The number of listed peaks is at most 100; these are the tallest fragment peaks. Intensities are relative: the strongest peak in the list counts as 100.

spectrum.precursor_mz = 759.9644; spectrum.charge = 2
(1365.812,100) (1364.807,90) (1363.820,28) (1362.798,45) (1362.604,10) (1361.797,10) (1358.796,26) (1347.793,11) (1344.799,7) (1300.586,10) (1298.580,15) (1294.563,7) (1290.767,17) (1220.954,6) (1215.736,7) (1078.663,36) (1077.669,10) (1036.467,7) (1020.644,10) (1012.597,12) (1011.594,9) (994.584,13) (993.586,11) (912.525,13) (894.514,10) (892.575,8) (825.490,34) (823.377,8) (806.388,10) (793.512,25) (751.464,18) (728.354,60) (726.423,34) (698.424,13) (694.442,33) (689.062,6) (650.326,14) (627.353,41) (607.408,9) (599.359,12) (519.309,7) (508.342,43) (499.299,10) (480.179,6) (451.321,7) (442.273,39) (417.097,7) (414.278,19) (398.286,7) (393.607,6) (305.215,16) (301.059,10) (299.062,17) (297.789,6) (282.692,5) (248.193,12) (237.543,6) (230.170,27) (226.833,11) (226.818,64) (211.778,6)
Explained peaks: 451.32 -> y1, 508.34 -> y2, 607.41 -> y3, 694.44 -> y4, 793.51 -> y5, 892.58 -> y6, 1020.64 -> y7, 1077.67 -> y8, 442.27 -> b1, 499.30 -> b2, 627.35 -> b3, 726.42 -> b4, 825.49 -> b5, 912.53 -> b6, 1011.59 -> b7, 894.51 -> b6-H2O, 993.59 -> b7-H2O, 414.28 -> a1, 599.36 -> a3, 698.42 -> a4, 751.46 -> p-NH3(2+), 305.22 -> tag ion, 994.58 -> b7-H2O isotope
Call: [TMTpro]-HGQVVSVGK[TMTpro] - 99%
Modifications: a TMTpro tag on the N-terminus and a TMTpro tag on K9 | Formula: C55[13C]14H117N15[15N]4O18 | Calculated mass: 1517.9175 Da | Precursor mass error: -2.1 ppm | Share of listed intensity explained: 37% | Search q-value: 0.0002 | Observed mass: 1517.914 Da | Stretches of unproven order: none

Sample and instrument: The enzyme used for digestion was trypsin. Run on Orbitrap Fusion Lumos.